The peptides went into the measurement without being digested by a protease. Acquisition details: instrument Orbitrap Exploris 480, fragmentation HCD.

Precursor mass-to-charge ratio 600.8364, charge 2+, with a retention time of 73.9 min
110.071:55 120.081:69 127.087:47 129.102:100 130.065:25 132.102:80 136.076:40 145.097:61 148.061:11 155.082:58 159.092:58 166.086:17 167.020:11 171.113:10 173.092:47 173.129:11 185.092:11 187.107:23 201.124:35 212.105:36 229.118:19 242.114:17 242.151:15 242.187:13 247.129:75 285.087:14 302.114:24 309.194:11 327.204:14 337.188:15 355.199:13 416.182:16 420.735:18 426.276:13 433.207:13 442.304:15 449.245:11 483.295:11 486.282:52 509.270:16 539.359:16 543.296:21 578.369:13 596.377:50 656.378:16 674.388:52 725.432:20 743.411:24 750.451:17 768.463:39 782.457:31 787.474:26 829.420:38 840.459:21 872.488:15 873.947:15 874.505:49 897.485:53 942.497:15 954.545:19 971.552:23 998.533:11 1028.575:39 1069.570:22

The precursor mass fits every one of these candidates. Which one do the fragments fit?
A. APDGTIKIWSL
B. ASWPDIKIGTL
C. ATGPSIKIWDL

C, i.e. ATGPSIKIWDL. Per candidate, the matched b and y ions number 2 for A, 2 for B and 13 for C.

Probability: 0.99
Fragment annotation:
mz,ion
132.102,y1+
247.129,y2+
433.207,y3+
674.388,y5+
787.474,y6+
874.505,y7+
971.552,y8+
486.282,y8++
1028.575,y9+
173.092,b2+
768.463,b8+
954.545,b9+
1069.570,b10+
229.118,y2-H2O+
656.378,y5-H2O+
155.082,b2-H2O+
212.105,b3-H2O+
509.270,b6-H2O+
750.451,b8-H2O+
145.097,a2+
173.129,int SI-CO
185.092,int PS
201.124,int SI
242.114,int GPS
242.187,int IK
302.114,int WD
355.199,int GPSI
442.304,int SIKI
539.359,int PSIKI
543.296,int KIWD
725.432,int PSIKIW
159.092,immonium W